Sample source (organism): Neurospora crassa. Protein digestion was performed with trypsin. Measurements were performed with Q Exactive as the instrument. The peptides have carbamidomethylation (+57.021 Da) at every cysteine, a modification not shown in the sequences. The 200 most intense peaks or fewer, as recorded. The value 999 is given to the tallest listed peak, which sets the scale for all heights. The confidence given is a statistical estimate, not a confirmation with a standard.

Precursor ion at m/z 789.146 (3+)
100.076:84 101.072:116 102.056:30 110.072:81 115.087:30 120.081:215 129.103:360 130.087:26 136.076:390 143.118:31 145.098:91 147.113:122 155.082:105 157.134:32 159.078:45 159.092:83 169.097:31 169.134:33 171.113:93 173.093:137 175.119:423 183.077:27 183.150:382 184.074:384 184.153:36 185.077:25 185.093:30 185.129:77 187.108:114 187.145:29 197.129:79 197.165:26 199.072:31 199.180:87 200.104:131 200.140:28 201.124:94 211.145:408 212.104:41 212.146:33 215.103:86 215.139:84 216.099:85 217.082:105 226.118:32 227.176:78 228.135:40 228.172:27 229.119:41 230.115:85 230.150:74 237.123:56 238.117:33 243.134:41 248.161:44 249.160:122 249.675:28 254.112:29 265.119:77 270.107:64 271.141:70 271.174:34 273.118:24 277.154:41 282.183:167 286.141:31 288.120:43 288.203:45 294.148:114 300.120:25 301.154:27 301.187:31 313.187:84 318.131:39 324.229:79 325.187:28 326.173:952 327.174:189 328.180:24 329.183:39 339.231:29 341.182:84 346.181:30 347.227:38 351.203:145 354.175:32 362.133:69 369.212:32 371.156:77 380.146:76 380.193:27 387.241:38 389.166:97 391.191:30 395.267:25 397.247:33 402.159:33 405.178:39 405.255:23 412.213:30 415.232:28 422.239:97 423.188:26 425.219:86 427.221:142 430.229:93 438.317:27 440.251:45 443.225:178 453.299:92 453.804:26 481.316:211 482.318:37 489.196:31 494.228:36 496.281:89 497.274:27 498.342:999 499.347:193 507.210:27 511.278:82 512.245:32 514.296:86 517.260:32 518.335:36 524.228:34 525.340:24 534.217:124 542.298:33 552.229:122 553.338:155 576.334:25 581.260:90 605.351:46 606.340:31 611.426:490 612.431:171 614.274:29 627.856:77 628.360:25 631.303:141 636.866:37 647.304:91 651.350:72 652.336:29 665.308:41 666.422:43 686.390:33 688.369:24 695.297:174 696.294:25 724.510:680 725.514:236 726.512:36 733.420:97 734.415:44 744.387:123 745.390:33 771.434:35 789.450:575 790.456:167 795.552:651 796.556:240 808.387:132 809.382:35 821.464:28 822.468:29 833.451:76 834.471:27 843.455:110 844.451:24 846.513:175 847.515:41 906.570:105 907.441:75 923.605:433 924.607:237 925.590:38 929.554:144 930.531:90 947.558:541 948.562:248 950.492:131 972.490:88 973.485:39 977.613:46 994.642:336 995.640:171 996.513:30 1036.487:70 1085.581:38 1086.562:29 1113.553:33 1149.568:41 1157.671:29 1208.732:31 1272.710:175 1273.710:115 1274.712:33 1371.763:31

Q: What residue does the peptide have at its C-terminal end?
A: R = arginine.

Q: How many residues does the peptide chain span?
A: Residue count: 22.

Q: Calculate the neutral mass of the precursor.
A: 2364.416 Da, i.e. (m/z − 1.00728) × 3.

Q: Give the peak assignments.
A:
m/z 498.342: y4
m/z 326.173: internal PLD
m/z 724.510: y6
m/z 795.552: y7
m/z 947.558: b9
m/z 611.426: y5
m/z 923.605: y8
m/z 175.119: y1
m/z 136.076: imm Y
m/z 994.642: y9
m/z 948.562: b9 isotope
m/z 796.556: y7 isotope
m/z 924.607: y8 isotope
m/z 725.514: y6 isotope
m/z 481.316: y4-NH3
m/z 499.347: y4 isotope
m/z 327.174: internal PLD isotope
m/z 846.513: b8
m/z 1272.710: b12
m/z 995.640: y9 isotope
m/z 612.431: y5 isotope
m/z 929.554: b9-H2O
m/z 427.221: internal TPLD
m/z 101.072: imm Q
m/z 1273.710: b12 isotope
m/z 906.570: y8-NH3
m/z 733.420: b7
m/z 930.531: b9-NH3
m/z 496.281: internal PLDVA
m/z 514.296: b10-NH3++
m/z 216.099: internal SGA
m/z 313.187: internal QAL
m/z 324.229: internal LLP
m/z 627.856: b12-H2O++
m/z 271.141: internal AQA
m/z 977.613: y9-NH3
m/z 288.203: y2
m/z 847.515: b8 isotope
m/z 329.183: internal LSGA
m/z 387.241: b3-H2O
m/z 482.318: y4-NH3 isotope
m/z 636.866: b12++
m/z 518.335: b4
m/z 726.512: y6 2nd isotope
m/z 271.174: y2-NH3
m/z 1274.712: b12 2nd isotope
m/z 1208.732: y11
m/z 286.141: internal DVA
m/z 249.675: y4++
m/z 821.464: b16++
m/z 628.360: b12-H2O++ isotope
m/z 395.267: internal ALLP
m/z 328.180: internal PLD 2nd isotope
m/z 405.255: b3

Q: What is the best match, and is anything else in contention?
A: KLYLSGALTPLDVAQALLPLIR (0.99)

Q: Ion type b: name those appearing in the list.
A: b3, b4, b7, b8, b9, b12 and b16.

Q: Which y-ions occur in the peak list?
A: y1, y2, y4, y5, y6, y7, y8, y9 and y11.

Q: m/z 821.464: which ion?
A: It is b16++ at m/z 821.464: the first 16 residues (KLYLSGALTPLDVAQA), charge 2+.

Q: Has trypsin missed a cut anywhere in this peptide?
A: 1 found, after K1.